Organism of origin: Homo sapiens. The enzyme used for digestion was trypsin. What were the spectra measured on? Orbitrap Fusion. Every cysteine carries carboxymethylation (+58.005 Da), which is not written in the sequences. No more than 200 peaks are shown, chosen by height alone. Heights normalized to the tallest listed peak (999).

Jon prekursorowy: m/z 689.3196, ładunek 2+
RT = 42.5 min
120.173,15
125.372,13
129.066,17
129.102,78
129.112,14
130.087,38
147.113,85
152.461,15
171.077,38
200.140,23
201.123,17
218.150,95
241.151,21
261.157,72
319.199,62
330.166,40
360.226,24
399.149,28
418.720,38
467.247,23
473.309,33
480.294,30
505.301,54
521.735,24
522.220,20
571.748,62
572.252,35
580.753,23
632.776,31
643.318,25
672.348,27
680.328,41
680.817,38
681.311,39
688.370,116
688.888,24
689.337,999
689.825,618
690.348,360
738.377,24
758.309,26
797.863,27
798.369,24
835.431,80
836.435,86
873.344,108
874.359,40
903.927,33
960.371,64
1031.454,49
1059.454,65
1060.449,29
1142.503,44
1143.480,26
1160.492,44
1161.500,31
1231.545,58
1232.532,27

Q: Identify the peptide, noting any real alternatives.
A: LPCRDDDSVTAK 99%

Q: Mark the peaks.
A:
m/z 873.344: b(7)
m/z 218.150: y(2)
m/z 147.113: y(1)
m/z 129.102: y(1)-H2O
m/z 1059.454: b(9)
m/z 960.371: b(8)
m/z 319.199: y(3)
m/z 571.748: b(10)-H2O++
m/z 1231.545: b(11)
m/z 505.301: y(5)
m/z 1031.454: a(9)
m/z 1160.492: b(10)
m/z 1142.503: b(10)-H2O
m/z 680.328: p-H2O++
m/z 680.817: p-NH3++
m/z 130.087: y(1)-NH3
m/z 572.252: b(10)-H2O++ iso1
m/z 1161.500: b(10) iso1
m/z 632.776: y(11)++
m/z 1060.449: b(9) iso1
m/z 1143.480: b(10)-NH3
m/z 758.309: b(6)
m/z 200.140: y(2)-H2O
m/z 580.753: b(10)++
m/z 201.123: y(2)-NH3

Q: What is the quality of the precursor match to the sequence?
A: Error in ppm: +0.3 (calculated m/z 689.3194).

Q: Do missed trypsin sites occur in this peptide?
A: Missed cleavages: 1; C-terminal to R4.

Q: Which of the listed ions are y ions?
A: y1, y2, y3, y5 and y11.

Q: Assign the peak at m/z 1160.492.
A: It is b(10) at m/z 1160.492: the first 10 residues (LPCRDDDSVT), charge 1+.